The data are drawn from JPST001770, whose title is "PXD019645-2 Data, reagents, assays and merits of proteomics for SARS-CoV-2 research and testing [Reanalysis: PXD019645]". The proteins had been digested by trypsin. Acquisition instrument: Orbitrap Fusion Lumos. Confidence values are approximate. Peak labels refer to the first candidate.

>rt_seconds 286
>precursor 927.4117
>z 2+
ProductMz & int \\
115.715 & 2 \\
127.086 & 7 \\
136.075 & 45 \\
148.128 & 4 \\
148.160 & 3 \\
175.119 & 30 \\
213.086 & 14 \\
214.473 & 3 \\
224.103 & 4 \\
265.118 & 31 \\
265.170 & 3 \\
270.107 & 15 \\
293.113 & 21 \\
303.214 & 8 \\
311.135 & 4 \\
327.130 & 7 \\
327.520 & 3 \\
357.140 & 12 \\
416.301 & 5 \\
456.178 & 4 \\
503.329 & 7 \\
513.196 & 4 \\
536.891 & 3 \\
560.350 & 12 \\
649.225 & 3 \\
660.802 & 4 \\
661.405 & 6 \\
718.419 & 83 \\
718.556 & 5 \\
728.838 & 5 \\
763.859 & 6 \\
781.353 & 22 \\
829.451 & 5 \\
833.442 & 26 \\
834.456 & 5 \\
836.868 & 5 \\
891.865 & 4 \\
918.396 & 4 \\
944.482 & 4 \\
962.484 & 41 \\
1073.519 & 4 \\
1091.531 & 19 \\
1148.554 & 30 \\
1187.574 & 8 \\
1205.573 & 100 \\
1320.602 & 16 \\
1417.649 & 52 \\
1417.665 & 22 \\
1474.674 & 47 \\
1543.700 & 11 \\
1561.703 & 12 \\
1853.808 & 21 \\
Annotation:
y1 +R	175.119
y2 +K	303.214
y3 +L	416.301
y4 +S	503.329
y5 +G	560.350
y6 +T	661.405
y7 +G	718.419
y8 +D	833.442
y9 +E	962.484
y10 +E	1091.531
y11 +G	1148.554
y12 +G	1205.573
y13 +D	1320.602
y13++	660.802
y14 +P	1417.649
y15 +G	1474.674
y16 +S	1561.703
y16++	781.353
b2 +YE	293.113
y9-H2O	944.482
y10-H2O	1073.519
y12-H2O	1187.574
y15-H2O++	728.838
y16-H2O	1543.700
y17-H2O++	836.868
a2	265.118
precursor-H2O++	918.396
precursor	1853.808
PD internal	213.086
GPD internal	270.107
GPDG internal	327.130
SGPD internal	357.140
imm Y	136.075
Top hit: YESGPDGGEEDGTGSLKR
Assignment confidence: 99%
Mods: none
Error: +0.7 ppm
Explained intensity: 89%
Backbone bonds with an ion: 16 of 17
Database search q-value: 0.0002
Measured neutral mass: 1852.809 Da